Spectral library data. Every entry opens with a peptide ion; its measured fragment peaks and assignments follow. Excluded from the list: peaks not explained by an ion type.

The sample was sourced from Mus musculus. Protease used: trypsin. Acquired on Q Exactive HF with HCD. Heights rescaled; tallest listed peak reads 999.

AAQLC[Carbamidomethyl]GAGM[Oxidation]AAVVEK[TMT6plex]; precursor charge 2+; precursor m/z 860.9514
m/z 133.043; abundance 141; ann imm(C(cam))
m/z 143.082; abundance 563; ann b2
m/z 200.103; abundance 323; ann internal AQ
m/z 214.155; abundance 61; ann internal QL-CO
m/z 218.060; abundance 60; ann internal C[Carbamidomethyl]G
m/z 230.170; abundance 999; ann intact tag
m/z 242.150; abundance 133; ann internal QL
m/z 243.145; abundance 47; ann a3
m/z 271.140; abundance 942; ann b3
m/z 289.097; abundance 273; ann internal C[Carbamidomethyl]GA
m/z 290.117; abundance 43; ann internal M[Oxidation]AA
m/z 313.187; abundance 53; ann internal AQL
m/z 331.143; abundance 48; ann internal LC[Carbamidomethyl]G
m/z 346.118; abundance 48; ann internal C[Carbamidomethyl]GAG
m/z 347.139; abundance 57; ann internal AGM[Oxidation]A
m/z 376.275; abundance 982; ann y1
m/z 384.224; abundance 115; ann b4
m/z 487.309; abundance 65; ann y2-H2O
m/z 505.318; abundance 652; ann y2
m/z 604.387; abundance 992; ann y3
m/z 703.456; abundance 418; ann y4
m/z 774.493; abundance 404; ann y5
m/z 845.530; abundance 376; ann y6
m/z 928.566; abundance 116; ann y7-CH4SO
m/z 985.586; abundance 324; ann y8-CH4SO
m/z 1056.622; abundance 56; ann y9-CH4SO
m/z 1113.650; abundance 209; ann y10-CH4SO
m/z 1273.673; abundance 122; ann y11-CH4SO
Assignment confidence: 99%